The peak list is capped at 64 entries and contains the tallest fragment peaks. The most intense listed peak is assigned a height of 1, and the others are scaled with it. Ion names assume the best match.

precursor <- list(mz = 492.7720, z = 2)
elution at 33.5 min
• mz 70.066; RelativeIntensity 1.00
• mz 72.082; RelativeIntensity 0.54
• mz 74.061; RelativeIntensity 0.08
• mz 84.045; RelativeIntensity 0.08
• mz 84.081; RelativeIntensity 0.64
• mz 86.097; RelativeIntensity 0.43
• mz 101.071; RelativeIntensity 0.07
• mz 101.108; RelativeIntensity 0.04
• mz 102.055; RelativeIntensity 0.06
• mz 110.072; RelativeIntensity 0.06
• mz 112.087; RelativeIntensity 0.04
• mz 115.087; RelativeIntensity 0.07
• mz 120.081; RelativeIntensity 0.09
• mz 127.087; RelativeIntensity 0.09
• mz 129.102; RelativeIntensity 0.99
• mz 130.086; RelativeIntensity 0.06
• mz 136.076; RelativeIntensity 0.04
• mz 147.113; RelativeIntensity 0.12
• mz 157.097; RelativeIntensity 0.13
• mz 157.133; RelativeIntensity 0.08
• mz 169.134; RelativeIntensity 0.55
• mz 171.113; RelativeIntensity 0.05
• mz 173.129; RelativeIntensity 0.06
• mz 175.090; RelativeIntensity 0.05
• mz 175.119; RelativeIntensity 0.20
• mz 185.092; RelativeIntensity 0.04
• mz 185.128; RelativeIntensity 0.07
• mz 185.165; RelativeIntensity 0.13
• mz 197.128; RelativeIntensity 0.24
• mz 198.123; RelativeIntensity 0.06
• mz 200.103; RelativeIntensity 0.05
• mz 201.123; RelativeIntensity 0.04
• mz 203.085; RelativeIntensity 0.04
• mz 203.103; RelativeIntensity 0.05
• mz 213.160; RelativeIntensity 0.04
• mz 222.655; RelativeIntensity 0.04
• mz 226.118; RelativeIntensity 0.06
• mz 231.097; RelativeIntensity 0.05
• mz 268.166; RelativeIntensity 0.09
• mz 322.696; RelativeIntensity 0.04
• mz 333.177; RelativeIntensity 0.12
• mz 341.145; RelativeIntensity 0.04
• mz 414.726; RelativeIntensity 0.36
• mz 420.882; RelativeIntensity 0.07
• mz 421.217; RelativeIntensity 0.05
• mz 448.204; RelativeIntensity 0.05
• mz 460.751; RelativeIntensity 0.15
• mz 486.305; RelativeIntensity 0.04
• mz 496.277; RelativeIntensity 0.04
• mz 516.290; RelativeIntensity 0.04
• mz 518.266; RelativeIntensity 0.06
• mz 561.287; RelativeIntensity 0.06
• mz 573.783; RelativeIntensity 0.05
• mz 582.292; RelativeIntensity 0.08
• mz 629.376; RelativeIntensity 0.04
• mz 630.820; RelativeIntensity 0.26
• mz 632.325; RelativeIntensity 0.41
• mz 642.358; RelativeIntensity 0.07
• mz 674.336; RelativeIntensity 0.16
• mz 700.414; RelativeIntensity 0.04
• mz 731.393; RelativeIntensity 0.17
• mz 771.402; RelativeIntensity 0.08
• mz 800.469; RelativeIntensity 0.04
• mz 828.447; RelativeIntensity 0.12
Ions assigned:
y1	147.11
y3	333.18
y4	448.20
y5	561.29
y6	632.33
y7	731.39
y8	828.45
y8++	414.73
b2	157.10
y1-NH3	130.09
a2	129.10
int(AL-CO)	157.13
int(VP-CO)	169.13
int(VA)	171.11
int(AL)	185.13
int(VP)	197.13
int(PVA)	268.17
int(PVALD)	496.28
immonium P	70.07
immonium V	72.08
immonium E-H2O	84.05
immonium K-NH3	84.08
immonium L/I	86.10
immonium K	101.11
immonium E	102.06
Call: GVPVALDGEK
Probability correct: 0.99
Competing matches: nothing close
Molecular formula: C43H73N11O15
Precursor mass error: +0.7 ppm
Backbone bonds with an ion: 7 of 9
From protein: argininosuccinate synthase (argG, Q1D261)
Protein's organism: Myxococcus xanthus
Observed mass: 983.529 Da
Residues whose order the peaks leave open: G1-V2, G8-E9

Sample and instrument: Source species: Myxococcus xanthus DK 1622. Enzyme used for proteolysis: trypsin. Measurements were performed with Q Exactive as the instrument.